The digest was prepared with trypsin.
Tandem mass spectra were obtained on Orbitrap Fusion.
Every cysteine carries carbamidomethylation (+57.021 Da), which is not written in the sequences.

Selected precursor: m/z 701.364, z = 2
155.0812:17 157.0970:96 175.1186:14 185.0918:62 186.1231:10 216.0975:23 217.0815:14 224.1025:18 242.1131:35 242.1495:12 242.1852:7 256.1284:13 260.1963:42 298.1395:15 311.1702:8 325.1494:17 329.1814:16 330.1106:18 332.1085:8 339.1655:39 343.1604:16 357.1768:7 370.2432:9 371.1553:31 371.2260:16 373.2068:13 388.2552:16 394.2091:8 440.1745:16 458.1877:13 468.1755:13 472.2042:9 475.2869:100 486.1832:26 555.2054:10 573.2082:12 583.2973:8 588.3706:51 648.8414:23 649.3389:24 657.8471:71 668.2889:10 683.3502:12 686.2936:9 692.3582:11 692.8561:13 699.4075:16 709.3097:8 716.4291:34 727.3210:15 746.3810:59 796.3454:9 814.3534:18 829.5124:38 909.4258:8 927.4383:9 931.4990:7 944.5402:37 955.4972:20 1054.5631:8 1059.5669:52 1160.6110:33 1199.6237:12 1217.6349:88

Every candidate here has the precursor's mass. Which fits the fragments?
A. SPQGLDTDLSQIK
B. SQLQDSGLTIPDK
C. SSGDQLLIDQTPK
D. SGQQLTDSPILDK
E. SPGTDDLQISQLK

Option: E; peptide: SPGTDDLQISQLK. Ion types: b and y; matched: 9 for A, 3 for B, 1 for C, 2 for D and 19 for E.

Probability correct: 0.99
Ions assigned:
ion	m/z
int PG	155.0812
a2	157.0970
b2	185.0918
int SQ	216.0975
int TD	217.0815
b3-H2O	224.1025
b3	242.1131
int LQ	242.1495
y2-H2O	242.1852
int PGT	256.1284
y2	260.1963
int QIS-H2O	311.1702
b4-H2O	325.1494
int QIS	329.1814
int TDD	332.1085
b4	343.1604
int DLQ	357.1768
y3-H2O	370.2432
int PGTD	371.1553
y3-NH3	371.2260
y3	388.2552
b5-H2O	440.1745
b5	458.1877
int DDLQ	472.2042
y4	475.2869
int PGTDD	486.1832
b6-H2O	555.2054
b6	573.2082
y5	588.3706
y12-H2O^2+	648.8414
y12-NH3^2+	649.3389
y12^2+	657.8471
b7-H2O	668.2889
b7	686.2936
precursor-H2O^2+	692.3582
precursor-NH3^2+	692.8561
y6-NH3	699.4075
y6	716.4291
b8-H2O	796.3454
b8	814.3534
y7	829.5124
b9-H2O	909.4258
b9	927.4383
y8	944.5402
y9	1059.5669
y10	1160.6110
y11-H2O	1199.6237
y11	1217.6349